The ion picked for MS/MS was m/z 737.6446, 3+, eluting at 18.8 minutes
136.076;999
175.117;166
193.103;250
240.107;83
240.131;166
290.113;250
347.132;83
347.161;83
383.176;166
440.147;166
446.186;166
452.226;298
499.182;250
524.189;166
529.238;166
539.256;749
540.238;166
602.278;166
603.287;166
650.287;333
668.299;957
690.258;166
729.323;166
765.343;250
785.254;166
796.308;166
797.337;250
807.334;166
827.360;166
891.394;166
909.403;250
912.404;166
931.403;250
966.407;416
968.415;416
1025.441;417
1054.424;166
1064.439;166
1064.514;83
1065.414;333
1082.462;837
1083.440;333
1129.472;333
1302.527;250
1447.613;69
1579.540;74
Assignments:
- 136.08: imm Y
- 668.30: y6
- 1082.46: y11
- 539.26: y5
- 1025.44: y10
- 966.41: b9
- 968.42: y9
- 650.29: y6-H2O
- 1065.41: y11-NH3
- 1129.47: b10
- 452.23: y4
- 765.34: b6
- 797.34: y7
- 909.40: b8
- 1302.53: y13
- 175.12: y1
- 240.13: b2-NH3
- 383.18: b6++
- 602.28: b5
- 891.39: b8-H2O
- 1064.44: y11-H2O
Sequences that fit:
#1 KQESEYGSGYGGGNEESGYGR | secure
Modified residues: none; Elemental formula: C91H131N27O38; Protein: Uncharacterized protein At5g39570 (LOC101495178, A0A1S2XHF9)

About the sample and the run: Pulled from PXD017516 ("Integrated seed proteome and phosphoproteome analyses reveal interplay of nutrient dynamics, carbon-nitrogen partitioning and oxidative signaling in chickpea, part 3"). Material from Cicer arietinum was analysed. Digestion: trypsin. The spectra were recorded on TripleTOF 6600.